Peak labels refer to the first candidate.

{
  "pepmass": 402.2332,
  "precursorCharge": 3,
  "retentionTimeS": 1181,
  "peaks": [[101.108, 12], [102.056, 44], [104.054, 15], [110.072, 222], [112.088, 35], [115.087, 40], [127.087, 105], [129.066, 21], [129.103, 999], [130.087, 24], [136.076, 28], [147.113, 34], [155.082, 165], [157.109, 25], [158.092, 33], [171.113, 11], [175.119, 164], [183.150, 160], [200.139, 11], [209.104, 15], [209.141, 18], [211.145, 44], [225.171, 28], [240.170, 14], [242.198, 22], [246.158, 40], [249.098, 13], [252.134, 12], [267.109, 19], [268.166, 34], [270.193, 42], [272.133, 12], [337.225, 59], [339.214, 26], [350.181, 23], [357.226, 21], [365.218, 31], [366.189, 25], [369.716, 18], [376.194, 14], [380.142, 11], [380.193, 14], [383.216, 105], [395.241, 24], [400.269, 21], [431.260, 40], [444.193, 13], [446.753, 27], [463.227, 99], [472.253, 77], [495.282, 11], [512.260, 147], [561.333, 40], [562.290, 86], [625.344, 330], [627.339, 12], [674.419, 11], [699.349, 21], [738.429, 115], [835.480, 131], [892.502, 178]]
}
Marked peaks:
175.119 y1 +R
246.158 y2 +A
383.216 y3 +H
512.260 y4 +E
625.344 y5 +L
738.429 y6 +I
369.716 y6²⁺
835.480 y7 +P
892.502 y8 +G
446.753 y8²⁺
495.282 y9²⁺ +P
157.109 y1-H2O
158.092 y1-NH3
366.189 y3-NH3
252.134 int. PGP
268.166 int. GPI
365.218 int. PGPI
380.193 int. LEH
101.108 Imm-K
102.056 Imm-E
110.072 Imm-H
112.088 Imm-R-NH3
Rank 1: SKPGPILEHAR (prob. 0.95)
Mods: none; Monoisotopic mass: 1203.6724 Da; Mass error: +4.4 ppm; Backbone bonds with an ion: 9 of 10
Another precursor seems to contribute: RLSDSSEMHVSSNR/4 at m/z 401.94, with b2 270.193, b3 357.226, y3 376.194, y4 463.227, b4 472.253

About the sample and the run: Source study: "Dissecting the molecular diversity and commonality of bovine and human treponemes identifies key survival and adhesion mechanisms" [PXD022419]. Experimental condition: material: cell pellet. Protease for the digest: trypsin. MS used: Q Exactive.